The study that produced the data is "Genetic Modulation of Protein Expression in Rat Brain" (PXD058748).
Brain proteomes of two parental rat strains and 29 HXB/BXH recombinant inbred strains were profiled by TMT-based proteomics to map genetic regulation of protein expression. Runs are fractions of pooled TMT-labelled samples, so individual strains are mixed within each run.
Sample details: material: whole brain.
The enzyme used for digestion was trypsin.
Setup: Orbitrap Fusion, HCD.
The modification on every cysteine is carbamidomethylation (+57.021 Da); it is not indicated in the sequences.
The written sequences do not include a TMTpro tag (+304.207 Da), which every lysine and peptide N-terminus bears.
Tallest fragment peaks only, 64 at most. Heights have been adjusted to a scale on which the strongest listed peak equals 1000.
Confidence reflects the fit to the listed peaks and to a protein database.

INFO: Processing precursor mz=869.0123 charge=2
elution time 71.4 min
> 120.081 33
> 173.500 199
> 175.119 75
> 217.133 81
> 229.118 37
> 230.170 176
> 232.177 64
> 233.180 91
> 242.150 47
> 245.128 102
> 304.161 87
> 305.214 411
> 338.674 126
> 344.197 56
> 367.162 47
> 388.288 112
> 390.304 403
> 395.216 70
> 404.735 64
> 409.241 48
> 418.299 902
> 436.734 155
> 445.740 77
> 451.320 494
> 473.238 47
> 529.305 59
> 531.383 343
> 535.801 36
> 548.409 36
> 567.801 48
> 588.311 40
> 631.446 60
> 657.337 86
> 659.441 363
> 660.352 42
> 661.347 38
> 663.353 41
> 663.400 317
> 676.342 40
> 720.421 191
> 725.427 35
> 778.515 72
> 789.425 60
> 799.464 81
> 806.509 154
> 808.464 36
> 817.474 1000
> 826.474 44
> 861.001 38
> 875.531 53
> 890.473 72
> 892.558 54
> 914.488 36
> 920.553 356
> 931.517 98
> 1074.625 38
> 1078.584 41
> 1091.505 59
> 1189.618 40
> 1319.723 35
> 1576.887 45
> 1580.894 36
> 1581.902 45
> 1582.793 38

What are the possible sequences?
IIQFNPGPDK
Est. probability: 99%

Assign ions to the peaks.
m/z 120.081: imm F
m/z 242.150: internal-IQ
m/z 305.214: tag ion
m/z 367.162: internal-PGPD
m/z 390.304: a1
m/z 409.241: y5^2
m/z 418.299: b1
m/z 451.320: y1
m/z 531.383: b2
m/z 631.446: a3
m/z 659.441: b3
m/z 663.400: y3
m/z 720.421: y4
m/z 778.515: a4
m/z 799.464: y5-H2O
m/z 806.509: b4
m/z 817.474: y5
m/z 892.558: a5
m/z 914.488: y6-NH3
m/z 920.553: b5
m/z 931.517: y6
m/z 1074.625: b7
m/z 1078.584: y7
m/z 1189.618: y8-NH3
m/z 1319.723: y9

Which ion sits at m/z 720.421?
At m/z 720.421 the ion is y4, which denotes the last 4 residues (GPDK), charge 1+.

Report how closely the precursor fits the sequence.
Calculated m/z: 869.0132; error: -1.0 ppm.

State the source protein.
Glucosamine-6-phosphate isomerase (Gnpda1, A0A8I6AB87), residues 123 to 132; it is shared, with other genes numbering 1.